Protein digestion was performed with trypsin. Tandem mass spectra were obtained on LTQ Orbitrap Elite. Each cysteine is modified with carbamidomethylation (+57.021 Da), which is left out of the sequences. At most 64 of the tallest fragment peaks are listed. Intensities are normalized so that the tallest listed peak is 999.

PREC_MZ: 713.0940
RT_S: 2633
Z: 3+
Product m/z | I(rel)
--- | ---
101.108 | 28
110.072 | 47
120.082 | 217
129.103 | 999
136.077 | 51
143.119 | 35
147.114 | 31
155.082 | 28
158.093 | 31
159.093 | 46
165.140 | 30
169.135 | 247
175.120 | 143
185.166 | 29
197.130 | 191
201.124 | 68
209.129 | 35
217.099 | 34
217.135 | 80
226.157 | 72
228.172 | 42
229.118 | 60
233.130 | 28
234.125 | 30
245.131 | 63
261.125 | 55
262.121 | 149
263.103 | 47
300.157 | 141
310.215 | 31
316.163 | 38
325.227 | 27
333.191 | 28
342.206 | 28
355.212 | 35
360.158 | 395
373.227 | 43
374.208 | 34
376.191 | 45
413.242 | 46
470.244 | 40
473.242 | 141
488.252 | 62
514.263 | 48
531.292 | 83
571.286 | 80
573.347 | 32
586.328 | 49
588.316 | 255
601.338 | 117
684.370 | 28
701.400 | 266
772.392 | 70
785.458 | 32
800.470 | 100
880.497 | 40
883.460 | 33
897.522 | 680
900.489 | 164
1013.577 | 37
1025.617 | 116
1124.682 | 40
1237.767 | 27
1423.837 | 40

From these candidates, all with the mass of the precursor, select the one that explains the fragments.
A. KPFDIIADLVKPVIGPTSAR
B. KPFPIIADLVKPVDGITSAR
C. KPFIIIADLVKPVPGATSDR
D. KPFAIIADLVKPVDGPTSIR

A, namely KPFDIIADLVKPVIGPTSAR. The counts of b and y ions that match are 18 for A, 4 for B, 3 for C and 4 for D.

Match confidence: high
Labelled peaks: [(175.120, "y1"), (333.191, "y3"), (531.292, "y5"), (588.316, "y6"), (701.400, "y7"), (800.470, "y8"), (897.522, "y9"), (1025.617, "y10"), (1124.682, "y11"), (1237.767, "y12"), (1423.837, "y14"), (226.157, "b2"), (373.227, "b3"), (488.252, "b4"), (601.338, "b5"), (785.458, "b7"), (900.489, "b8"), (1013.577, "b9"), (158.093, "y1-NH3"), (316.163, "y3-NH3"), (514.263, "y5-NH3"), (571.286, "y6-NH3"), (684.370, "y7-NH3"), (880.497, "y9-NH3"), (209.129, "b2-NH3"), (355.212, "b3-H2O"), (470.244, "b4-H2O"), (883.460, "b8-NH3"), (101.108, "a1"), (573.347, "a5"), (155.082, "internal GP"), (169.135, "internal PV-CO"), (197.130, "internal PV"), (201.124, "internal DI-CO"), (217.135, "internal PF-CO"), (228.172, "internal VK"), (229.118, "internal DI"), (245.131, "internal PF"), (263.103, "internal FD"), (300.157, "internal IAD"), (310.215, "internal PVI"), (325.227, "internal VKP"), (342.206, "internal DII"), (360.158, "internal PFD"), (376.191, "internal FDI"), (413.242, "internal DIIA"), (473.242, "internal PFDI"), (586.328, "internal PFDII"), (120.082, "F immonium")]